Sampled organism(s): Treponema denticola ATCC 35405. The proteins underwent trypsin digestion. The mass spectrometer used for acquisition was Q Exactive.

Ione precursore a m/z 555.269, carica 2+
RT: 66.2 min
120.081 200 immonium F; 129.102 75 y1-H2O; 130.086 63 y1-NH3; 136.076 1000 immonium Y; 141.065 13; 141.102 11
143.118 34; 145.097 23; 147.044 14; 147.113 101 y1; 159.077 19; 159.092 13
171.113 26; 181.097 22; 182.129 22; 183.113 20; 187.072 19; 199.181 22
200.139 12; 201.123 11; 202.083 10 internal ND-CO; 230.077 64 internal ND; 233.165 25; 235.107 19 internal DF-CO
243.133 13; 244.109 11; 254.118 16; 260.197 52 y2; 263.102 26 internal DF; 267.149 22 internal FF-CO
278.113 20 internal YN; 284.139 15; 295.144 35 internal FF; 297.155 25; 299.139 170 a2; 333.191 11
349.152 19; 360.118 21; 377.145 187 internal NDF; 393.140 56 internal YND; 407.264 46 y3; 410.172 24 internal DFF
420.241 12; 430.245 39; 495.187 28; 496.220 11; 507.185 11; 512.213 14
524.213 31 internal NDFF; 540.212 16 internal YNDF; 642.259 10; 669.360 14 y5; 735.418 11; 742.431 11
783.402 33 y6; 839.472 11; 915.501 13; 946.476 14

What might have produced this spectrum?
YYNDFFIK - 99%

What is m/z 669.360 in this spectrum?
m/z 669.360 corresponds to y5, i.e. the last 5 residues (DFFIK), charge 1+.

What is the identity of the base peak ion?
Ion immonium Y is the peak at m/z 136.076: the immonium ion of tyrosine.